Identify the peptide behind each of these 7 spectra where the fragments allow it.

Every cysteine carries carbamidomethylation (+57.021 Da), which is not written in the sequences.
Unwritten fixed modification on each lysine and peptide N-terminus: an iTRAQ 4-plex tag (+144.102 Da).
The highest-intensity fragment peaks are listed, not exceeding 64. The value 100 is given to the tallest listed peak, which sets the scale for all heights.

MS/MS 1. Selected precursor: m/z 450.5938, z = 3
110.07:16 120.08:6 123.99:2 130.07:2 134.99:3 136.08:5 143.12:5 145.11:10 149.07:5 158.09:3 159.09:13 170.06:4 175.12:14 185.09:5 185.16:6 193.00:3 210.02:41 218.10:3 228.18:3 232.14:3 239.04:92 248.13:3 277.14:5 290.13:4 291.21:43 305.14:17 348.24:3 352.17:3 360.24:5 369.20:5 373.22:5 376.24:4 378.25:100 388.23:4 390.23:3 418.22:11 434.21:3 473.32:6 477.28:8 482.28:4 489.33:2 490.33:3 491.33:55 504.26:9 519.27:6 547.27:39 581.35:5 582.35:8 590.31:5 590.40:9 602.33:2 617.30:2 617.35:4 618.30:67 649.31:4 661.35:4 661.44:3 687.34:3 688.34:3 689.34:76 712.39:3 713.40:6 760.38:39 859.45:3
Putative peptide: CLEAAAVLSK (confidence 0.99)
Precursor error: -2.4 ppm
Matched intensity: 60%
Organism: Mus musculus
Termini: one end was not made by the enzyme
Order not fixed by the main ion series: none
Peak identities:
110.07 16 unknown
120.08 6 unknown
123.99 2 unknown
130.07 2 unknown
134.99 3 unknown
136.08 5 unknown
143.12 5 unknown
145.11 10 cleaved tag
149.07 5 unknown
158.09 3 unknown
159.09 13 unknown
170.06 4 unknown
175.12 14 unknown
185.09 5 unknown
185.16 6 unknown
193.00 3 unknown
210.02 41 unknown
218.10 3 unknown
228.18 3 unknown
232.14 3 unknown
239.04 92 unknown
248.13 3 unknown
277.14 5 a1
290.13 4 unknown
291.21 43 y1
305.14 17 b1
348.24 3 unknown
352.17 3 unknown
360.24 5 y2-H2O
369.20 5 unknown
373.22 5 unknown
376.24 4 unknown
378.25 100 y2
388.23 4 unknown
390.23 3 a2
418.22 11 b2
434.21 3 unknown
473.32 6 y3-H2O
477.28 8 unknown
482.28 4 unknown
489.33 2 unknown
490.33 3 unknown
491.33 55 y3
504.26 9 unknown
519.27 6 a3
547.27 39 b3
581.35 5 unknown
582.35 8 unknown
590.31 5 a4
590.40 9 y4
602.33 2 unknown
617.30 2 unknown
617.35 4 unknown
618.30 67 b4
649.31 4 unknown
661.35 4 a5
661.44 3 y5
687.34 3 unknown
688.34 3 unknown
689.34 76 b5
712.39 3 unknown
713.40 6 unknown
760.38 39 b6
859.45 3 b7

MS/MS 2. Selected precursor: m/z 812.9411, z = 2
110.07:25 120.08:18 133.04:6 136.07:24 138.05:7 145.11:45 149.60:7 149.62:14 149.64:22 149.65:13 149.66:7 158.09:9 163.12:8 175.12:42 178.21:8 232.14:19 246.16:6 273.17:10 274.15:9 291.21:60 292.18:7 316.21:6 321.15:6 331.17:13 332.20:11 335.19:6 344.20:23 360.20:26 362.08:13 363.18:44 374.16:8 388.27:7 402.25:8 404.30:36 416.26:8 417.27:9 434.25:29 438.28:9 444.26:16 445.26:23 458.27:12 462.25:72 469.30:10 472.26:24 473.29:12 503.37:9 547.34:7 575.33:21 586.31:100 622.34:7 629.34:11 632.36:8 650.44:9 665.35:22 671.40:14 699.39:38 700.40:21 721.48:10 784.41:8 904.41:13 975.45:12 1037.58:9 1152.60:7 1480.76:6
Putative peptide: SGALN[Deamidated]SNDAFVLK (confidence 0.95)
Precursor error: -2.2 ppm
Matched intensity: 26%
Organism: Mus musculus
Order not fixed by the main ion series: G2-A3, S6-D8
Peak identities:
110.07 25 unknown
120.08 18 imm F
133.04 6 unknown
136.07 24 unknown
138.05 7 unknown
145.11 45 cleaved tag
149.60 7 unknown
149.62 14 unknown
149.64 22 unknown
149.65 13 unknown
149.66 7 unknown
158.09 9 unknown
163.12 8 unknown
175.12 42 unknown
178.21 8 unknown
232.14 19 b1
246.16 6 unknown
273.17 10 unknown
274.15 9 unknown
291.21 60 y1
292.18 7 unknown
316.21 6 unknown
321.15 6 unknown
331.17 13 unknown
332.20 11 a3
335.19 6 unknown
344.20 23 unknown
360.20 26 b3
362.08 13 unknown
363.18 44 unknown
374.16 8 unknown
388.27 7 unknown
402.25 8 unknown
404.30 36 y2
416.26 8 unknown
417.27 9 unknown
434.25 29 unknown
438.28 9 unknown
444.26 16 unknown
445.26 23 unknown
458.27 12 unknown
462.25 72 unknown
469.30 10 unknown
472.26 24 unknown
473.29 12 b4
503.37 9 y3
547.34 7 unknown
575.33 21 unknown
586.31 100 unknown
622.34 7 unknown
629.34 11 unknown
632.36 8 unknown
650.44 9 y4
665.35 22 unknown
671.40 14 unknown
699.39 38 unknown
700.40 21 unknown
721.48 10 y5
784.41 8 unknown
904.41 13 b8
975.45 12 b9
1037.58 9 y8
1152.60 7 y9
1480.76 6 unknown

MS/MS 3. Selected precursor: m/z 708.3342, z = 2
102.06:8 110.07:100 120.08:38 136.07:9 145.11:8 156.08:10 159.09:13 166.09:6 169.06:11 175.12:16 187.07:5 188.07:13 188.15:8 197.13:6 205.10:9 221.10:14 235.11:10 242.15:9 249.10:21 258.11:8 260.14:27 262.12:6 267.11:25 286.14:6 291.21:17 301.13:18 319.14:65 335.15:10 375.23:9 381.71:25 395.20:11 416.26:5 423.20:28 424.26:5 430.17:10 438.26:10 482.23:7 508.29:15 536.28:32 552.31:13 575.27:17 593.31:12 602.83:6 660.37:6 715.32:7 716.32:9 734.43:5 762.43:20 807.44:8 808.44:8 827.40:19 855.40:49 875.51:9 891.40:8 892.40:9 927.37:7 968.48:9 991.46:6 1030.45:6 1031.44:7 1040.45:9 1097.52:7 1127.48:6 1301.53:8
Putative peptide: DYLGDFIEHY (confidence 0.99)
Precursor error: +0.8 ppm
Matched intensity: 56%
Organism: Mus musculus
Termini: one end was not made by the enzyme
Order not fixed by the main ion series: D5-F6, H9-Y10
Peak identities:
102.06 8 imm E
110.07 100 imm H
120.08 38 imm F
136.07 9 imm Y
145.11 8 cleaved tag
156.08 10 unknown
159.09 13 unknown
166.09 6 unknown
169.06 11 unknown
175.12 16 unknown
187.07 5 unknown
188.07 13 unknown
188.15 8 unknown
197.13 6 unknown
205.10 9 unknown
221.10 14 unknown
235.11 10 unknown
242.15 9 unknown
249.10 21 EH-H2O internal
258.11 8 unknown
260.14 27 b1
262.12 6 unknown
267.11 25 EH internal
286.14 6 LGD internal
291.21 17 unknown
301.13 18 y2-H2O
319.14 65 y2
335.15 10 unknown
375.23 9 unknown
381.71 25 unknown
395.20 11 a2
416.26 5 unknown
423.20 28 b2
424.26 5 unknown
430.17 10 y3-H2O
438.26 10 unknown
482.23 7 unknown
508.29 15 a3
536.28 32 b3
552.31 13 unknown
575.27 17 unknown
593.31 12 b4
602.83 6 unknown
660.37 6 unknown
715.32 7 unknown
716.32 9 unknown
734.43 5 unknown
762.43 20 unknown
807.44 8 unknown
808.44 8 unknown
827.40 19 a6
855.40 49 b6
875.51 9 unknown
891.40 8 unknown
892.40 9 unknown
927.37 7 unknown
968.48 9 b7
991.46 6 unknown
1030.45 6 unknown
1031.44 7 unknown
1040.45 9 unknown
1097.52 7 b8
1127.48 6 unknown
1301.53 8 unknown

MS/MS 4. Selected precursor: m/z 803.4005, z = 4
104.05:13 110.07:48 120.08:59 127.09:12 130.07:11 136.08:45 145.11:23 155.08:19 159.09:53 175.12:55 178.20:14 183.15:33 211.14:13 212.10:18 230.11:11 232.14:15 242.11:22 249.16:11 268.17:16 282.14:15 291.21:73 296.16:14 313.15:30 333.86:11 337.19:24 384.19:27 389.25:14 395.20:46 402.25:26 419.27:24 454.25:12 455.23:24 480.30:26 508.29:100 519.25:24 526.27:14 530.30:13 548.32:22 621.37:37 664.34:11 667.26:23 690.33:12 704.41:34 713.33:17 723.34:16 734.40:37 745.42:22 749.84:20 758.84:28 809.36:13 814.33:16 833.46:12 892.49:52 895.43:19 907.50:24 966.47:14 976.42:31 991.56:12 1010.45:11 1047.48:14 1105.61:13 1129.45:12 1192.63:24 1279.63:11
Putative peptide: SYILTQGPLPNTCGHFWEMVWEQK via the M+1 peak (confidence 0.65) or SYILTQGPLPN[Deamidated]TCGHFWEMVWEQK (confidence 0.25)
Deamidation and a 13C precursor both add about 1 Da.
Organism: Mus musculus
Peak identities, taking the likeliest candidate:
104.05 13 imm M
110.07 48 imm H
120.08 59 imm F
127.09 12 GP-CO internal
130.07 11 unknown
136.08 45 imm Y
145.11 23 cleaved tag
155.08 19 GP internal
159.09 53 imm W
175.12 55 unknown
178.20 14 unknown
183.15 33 PL-CO internal
211.14 13 PL internal
212.10 18 PN internal
230.11 11 TQ internal
232.14 15 b1
242.11 22 unknown
249.16 11 unknown
268.17 16 GPL internal
282.14 15 unknown
291.21 73 y1
296.16 14 unknown
313.15 30 PNT internal
333.86 11 unknown
337.19 24 unknown
384.19 27 TQGP internal
389.25 14 unknown
395.20 46 b2
402.25 26 y2-NH3
419.27 24 y2
454.25 12 unknown
455.23 24 unknown
480.30 26 a3
508.29 100 b3
519.25 24 unknown
526.27 14 unknown
530.30 13 y3-H2O
548.32 22 y3
621.37 37 b4
664.34 11 unknown
667.26 23 PNTCGH internal
690.33 12 unknown
704.41 34 b5-H2O
713.33 17 unknown
723.34 16 unknown
734.40 37 y4
745.42 22 unknown
749.84 20 unknown
758.84 28 unknown
809.36 13 unknown
814.33 16 unknown
833.46 12 y5
892.49 52 unknown
895.43 19 unknown
907.50 24 b7
966.47 14 unknown
976.42 31 unknown
991.56 12 unknown
1010.45 11 unknown
1047.48 14 unknown
1105.61 13 unknown
1129.45 12 unknown
1192.63 24 unknown
1279.63 11 y8

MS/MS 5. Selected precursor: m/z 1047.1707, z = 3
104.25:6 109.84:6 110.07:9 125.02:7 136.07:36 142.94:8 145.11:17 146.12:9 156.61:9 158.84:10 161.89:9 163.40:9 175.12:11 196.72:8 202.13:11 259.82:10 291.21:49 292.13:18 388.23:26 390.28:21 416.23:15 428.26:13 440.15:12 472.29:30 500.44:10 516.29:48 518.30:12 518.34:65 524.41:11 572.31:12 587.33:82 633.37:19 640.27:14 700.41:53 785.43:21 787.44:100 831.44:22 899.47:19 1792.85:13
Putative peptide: ATAQALYQLSEDADNCITMHEN[Deamidated]GAVK (confidence 0.90)
Precursor error: +1.9 ppm
Matched intensity: 55%
Organism: Mus musculus
Order not fixed by the main ion series: A1-A3, Y7-M19, H20-E21, G23-A24
Peak identities:
104.25 6 unknown
109.84 6 unknown
110.07 9 imm H
125.02 7 unknown
136.07 36 imm Y
142.94 8 unknown
145.11 17 cleaved tag
146.12 9 unknown
156.61 9 unknown
158.84 10 unknown
161.89 9 unknown
163.40 9 unknown
175.12 11 unknown
196.72 8 unknown
202.13 11 unknown
259.82 10 unknown
291.21 49 y1
292.13 18 YQ internal
388.23 26 b3
390.28 21 y2
416.23 15 unknown
428.26 13 unknown
440.15 12 unknown
472.29 30 unknown
500.44 10 unknown
516.29 48 b4
518.30 12 LYQL internal
518.34 65 y4
524.41 11 unknown
572.31 12 unknown
587.33 82 b5
633.37 19 y5
640.27 14 unknown
700.41 53 b6
785.43 21 unknown
787.44 100 unknown
831.44 22 unknown
899.47 19 y7
1792.85 13 unknown

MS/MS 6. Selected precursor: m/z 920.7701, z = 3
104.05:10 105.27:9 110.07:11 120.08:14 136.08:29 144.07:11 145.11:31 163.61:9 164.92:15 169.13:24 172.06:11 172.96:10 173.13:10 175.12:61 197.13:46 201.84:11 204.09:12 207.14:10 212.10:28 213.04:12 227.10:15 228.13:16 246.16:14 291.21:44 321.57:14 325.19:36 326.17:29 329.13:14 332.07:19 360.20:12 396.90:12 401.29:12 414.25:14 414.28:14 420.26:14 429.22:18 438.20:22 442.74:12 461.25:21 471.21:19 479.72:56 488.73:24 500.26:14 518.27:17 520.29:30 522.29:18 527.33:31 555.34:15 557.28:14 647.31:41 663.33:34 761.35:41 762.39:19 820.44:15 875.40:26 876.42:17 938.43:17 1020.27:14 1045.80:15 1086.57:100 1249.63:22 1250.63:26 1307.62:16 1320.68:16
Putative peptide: TNSAENNTASSSMAYPNLVAMASQR via the M+1 peak (confidence 0.99)
Matched intensity: 43%
Organism: Mus musculus
Order not fixed by the main ion series: S3-A4, T8-M13, P16-L18, A20-M21, A22-Q24
Peak identities:
104.05 10 imm M
105.27 9 unknown
110.07 11 unknown
120.08 14 unknown
136.08 29 imm Y
144.07 11 unknown
145.11 31 cleaved tag
163.61 9 unknown
164.92 15 unknown
169.13 24 unknown
172.06 11 unknown
172.96 10 unknown
173.13 10 unknown
175.12 61 y1
197.13 46 unknown
201.84 11 unknown
204.09 12 unknown
207.14 10 unknown
212.10 28 unknown
213.04 12 unknown
227.10 15 unknown
228.13 16 unknown
246.16 14 b1
291.21 44 unknown
321.57 14 unknown
325.19 36 PNL internal
326.17 29 unknown
329.13 14 unknown
332.07 19 unknown
360.20 12 b2
396.90 12 unknown
401.29 12 unknown
414.25 14 unknown
414.28 14 unknown
420.26 14 unknown
429.22 18 b3-H2O
438.20 22 unknown
442.74 12 unknown
461.25 21 y4
471.21 19 unknown
479.72 56 unknown
488.73 24 unknown
500.26 14 b4-H2O
518.27 17 b4
520.29 30 unknown
522.29 18 unknown
527.33 31 unknown
555.34 15 unknown
557.28 14 unknown
647.31 41 b5
663.33 34 y6
761.35 41 b6
762.39 19 y7
820.44 15 unknown
875.40 26 b7
876.42 17 unknown
938.43 17 unknown
1020.27 14 unknown
1045.80 15 unknown
1086.57 100 y10
1249.63 22 y11
1250.63 26 y11+i
1307.62 16 unknown
1320.68 16 y12

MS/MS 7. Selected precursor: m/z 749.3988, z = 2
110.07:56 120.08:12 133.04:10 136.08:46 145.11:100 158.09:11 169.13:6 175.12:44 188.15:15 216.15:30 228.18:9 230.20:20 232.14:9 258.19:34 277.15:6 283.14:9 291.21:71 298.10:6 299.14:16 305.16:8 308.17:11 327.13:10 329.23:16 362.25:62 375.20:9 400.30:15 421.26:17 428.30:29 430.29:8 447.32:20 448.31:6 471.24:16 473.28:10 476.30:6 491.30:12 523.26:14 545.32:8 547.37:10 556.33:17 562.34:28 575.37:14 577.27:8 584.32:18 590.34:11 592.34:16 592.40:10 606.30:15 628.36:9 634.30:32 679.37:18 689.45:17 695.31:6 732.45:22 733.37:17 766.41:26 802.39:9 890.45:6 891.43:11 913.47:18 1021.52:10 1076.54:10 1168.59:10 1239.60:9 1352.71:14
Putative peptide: IYYFSSTEAK via the M+1 peak (confidence 0.99)
Matched intensity: 44%
Organism: Mus musculus
Order not fixed by the main ion series: none
Peak identities:
110.07 56 unknown
120.08 12 imm F
133.04 10 unknown
136.08 46 imm Y
145.11 100 cleaved tag
158.09 11 unknown
169.13 6 unknown
175.12 44 unknown
188.15 15 unknown
216.15 30 unknown
228.18 9 unknown
230.20 20 a1
232.14 9 unknown
258.19 34 b1
277.15 6 unknown
283.14 9 unknown
291.21 71 y1
298.10 6 unknown
299.14 16 unknown
305.16 8 unknown
308.17 11 unknown
327.13 10 unknown
329.23 16 unknown
362.25 62 y2
375.20 9 unknown
400.30 15 unknown
421.26 17 b2
428.30 29 unknown
430.29 8 unknown
447.32 20 unknown
448.31 6 unknown
471.24 16 unknown
473.28 10 y3-H2O
476.30 6 unknown
491.30 12 y3
523.26 14 unknown
545.32 8 unknown
547.37 10 unknown
556.33 17 a3
562.34 28 unknown
575.37 14 unknown
577.27 8 unknown
584.32 18 b3
590.34 11 unknown
592.34 16 y4
592.40 10 unknown
606.30 15 unknown
628.36 9 unknown
634.30 32 unknown
679.37 18 y5
689.45 17 unknown
695.31 6 unknown
732.45 22 unknown
733.37 17 unknown
766.41 26 y6
802.39 9 unknown
890.45 6 unknown
891.43 11 unknown
913.47 18 y7
1021.52 10 unknown
1076.54 10 y8
1168.59 10 unknown
1239.60 9 y9
1352.71 14 unknown

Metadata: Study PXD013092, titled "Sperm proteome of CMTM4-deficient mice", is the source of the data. The sample derives from Mus musculus. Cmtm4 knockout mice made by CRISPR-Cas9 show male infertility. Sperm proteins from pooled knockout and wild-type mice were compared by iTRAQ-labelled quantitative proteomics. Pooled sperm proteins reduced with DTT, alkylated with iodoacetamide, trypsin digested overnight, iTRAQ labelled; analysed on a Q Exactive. Conditions of this sample: material: sperm; itraq mix: Cmtm4 knockout and wild type. Enzymatic digestion was performed using trypsin. Instrument: Q Exactive.